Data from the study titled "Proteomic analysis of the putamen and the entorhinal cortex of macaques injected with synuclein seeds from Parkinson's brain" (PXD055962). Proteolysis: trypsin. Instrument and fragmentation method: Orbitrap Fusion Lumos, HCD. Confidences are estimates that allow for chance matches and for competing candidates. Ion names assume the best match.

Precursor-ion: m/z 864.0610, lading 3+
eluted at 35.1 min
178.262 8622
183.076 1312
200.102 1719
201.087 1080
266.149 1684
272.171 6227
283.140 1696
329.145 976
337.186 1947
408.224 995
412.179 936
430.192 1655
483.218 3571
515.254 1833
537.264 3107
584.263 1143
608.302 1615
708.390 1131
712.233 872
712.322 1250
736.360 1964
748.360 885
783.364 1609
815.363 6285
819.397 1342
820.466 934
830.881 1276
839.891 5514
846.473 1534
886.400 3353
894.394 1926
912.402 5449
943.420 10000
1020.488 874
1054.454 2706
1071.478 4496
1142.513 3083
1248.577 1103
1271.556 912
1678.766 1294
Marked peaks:
  183.076 b2-NH3
  200.102 b2
  201.087 AE internal
  266.149 PPA internal
  272.171 y2
  283.140 PGQ internal
  329.145 b3
  337.186 PPAA internal
  408.224 PPAAA internal
  412.179 b4-H2O
  430.192 b4
  483.218 PGQAE internal
  515.254 y4
  537.264 PPAAAE internal
  584.263 b6
  712.322 b7
  783.364 b8
  815.363 y7
  830.881 y17-H2O++
  839.891 y17++
  886.400 y8
  894.394 b9-H2O
  912.402 b9
  943.420 y9
  1054.454 y10-NH3
  1071.478 y10
  1142.513 y11
  1248.577 b13
  1271.556 y12
  1678.766 y17
Best hit: AQETPGQAEPPAAAEAQGAGNENEPR
Match probability: 0.99
Modifications: none
Theoretical neutral mass: 2589.1692 Da
Intensity explained: 80%
Cleavages seen: 16 of 25
Protein: Na(+)/H(+) exchange regulatory cofactor NHE-RF (NHERF1, A0A096NSQ7)
Protein positions: 113-138
Measured neutral mass: 2589.161 Da
Order taken from the database: A1-Q2, P5-G6, P10-A13, G20-E22, N23-E24, P25-R26